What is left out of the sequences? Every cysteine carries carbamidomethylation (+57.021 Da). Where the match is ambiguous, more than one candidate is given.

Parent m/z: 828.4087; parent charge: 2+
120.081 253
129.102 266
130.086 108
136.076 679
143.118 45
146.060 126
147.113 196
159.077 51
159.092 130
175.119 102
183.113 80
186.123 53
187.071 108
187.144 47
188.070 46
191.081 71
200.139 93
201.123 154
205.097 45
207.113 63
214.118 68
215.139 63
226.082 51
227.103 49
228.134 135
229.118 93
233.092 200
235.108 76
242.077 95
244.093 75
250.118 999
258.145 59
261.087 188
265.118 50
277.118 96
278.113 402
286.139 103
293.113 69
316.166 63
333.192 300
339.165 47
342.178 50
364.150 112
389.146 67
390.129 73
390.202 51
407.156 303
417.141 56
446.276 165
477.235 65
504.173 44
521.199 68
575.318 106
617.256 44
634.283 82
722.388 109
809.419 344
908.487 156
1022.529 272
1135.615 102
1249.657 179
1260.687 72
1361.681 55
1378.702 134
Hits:
1. NYENLNVSFELWK (0.99)
Formula: C77H110N18O23; Monoisotopic mass: 1654.7991 Da; Mass error: +2.2 ppm; Intensity explained: 80%; Bonds covered: 11 of 12; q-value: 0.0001; Protein: Arginine--tRNA ligase (argS, C7GC78); Position in protein: 257-269; Protein's organism: Roseburia intestinalis; Precursor neutral mass: 1654.803 Da; Order taken from the database: N1-Y2
Annotation: 250.118 a2 | 136.076 imm(Y) | 278.113 b2 | 809.419 y6 | 407.156 b3 | 333.192 y2 | 1022.529 y8 | 129.102 y1-H2O | 120.081 imm(F) | 147.113 y1 | 261.087 b2-NH3 | 1249.657 y10 | 446.276 y3 | 908.487 y7 | 228.134 int. NL | 1378.702 y11 | 159.092 imm(W) | 364.150 int. SFE | 722.388 y5 | 130.086 y1-NH3 | 575.318 y4 | 1135.615 y9 | 277.118 int. FE | 200.139 int. NL-CO | 634.283 b5 | 235.108 int. SF | 244.093 int. EN | 390.129 b3-NH3 | 293.113 int. YE | 521.199 b4 | 214.118 int. NV | 389.146 b3-H2O | 477.235 int. SFEL | 207.113 int. SF-CO | 316.166 y2-NH3 | 1361.681 y11-NH3 | 186.123 int. NV-CO | 226.082 int. EN-H2O | 390.202 int. FEL | 265.118 int. YE-CO | 342.178 int. NLN | 617.256 b5-NH3 | 504.173 b4-NH3

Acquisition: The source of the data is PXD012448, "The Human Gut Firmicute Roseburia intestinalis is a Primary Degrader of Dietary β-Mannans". Species of origin: Roseburia intestinalis L1-82. Recorded for this sample: strain: L1-82; genome: PRJNA30005; medium: YCFA with 0.5% glucose; time: mid-exponential phase. Enzyme: trypsin. Instrument and fragmentation method: Q Exactive, HCD.